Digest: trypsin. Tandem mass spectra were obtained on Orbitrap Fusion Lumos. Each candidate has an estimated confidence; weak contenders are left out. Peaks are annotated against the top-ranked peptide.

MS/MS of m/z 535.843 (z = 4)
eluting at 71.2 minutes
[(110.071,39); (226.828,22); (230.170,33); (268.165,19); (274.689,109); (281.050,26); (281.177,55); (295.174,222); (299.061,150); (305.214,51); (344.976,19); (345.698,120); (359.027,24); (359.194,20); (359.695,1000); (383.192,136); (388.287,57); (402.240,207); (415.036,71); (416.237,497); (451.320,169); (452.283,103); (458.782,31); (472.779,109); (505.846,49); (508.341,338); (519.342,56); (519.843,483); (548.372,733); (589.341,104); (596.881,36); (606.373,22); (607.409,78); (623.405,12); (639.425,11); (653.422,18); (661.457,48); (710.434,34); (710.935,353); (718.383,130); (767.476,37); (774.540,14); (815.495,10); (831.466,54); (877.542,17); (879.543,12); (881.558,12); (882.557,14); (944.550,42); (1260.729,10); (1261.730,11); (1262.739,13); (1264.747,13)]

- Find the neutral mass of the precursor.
  2139.343 Da, which is the difference m/z − 1.00728 multiplied by 4.

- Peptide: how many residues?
  The peptide has 12 residues.

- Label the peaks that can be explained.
  519.84 [b4++], 710.94 [b8++], 508.34 [y2+], 451.32 [y1+], 383.19 [int PGLD], 607.41 [y3+], 305.21 [whole tag], 767.48 [b9++], 596.88 [b6++], 606.37 [b3+], 268.17 [int PGL], 653.42 [b7++]

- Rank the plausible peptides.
  1. [TMTpro]-STLK[TMTpro]PGLDLVGK[TMTpro] (confident)
Likely also present: [TMTpro]-FHEILIPK[TMTpro]/3 at m/z 535.67, with 548.37 [y2+], 589.34 [b2+], 661.46 [y3+], 718.38 [b3+], 774.54 [y4+], 831.47 [b4+], 944.55 [b5+]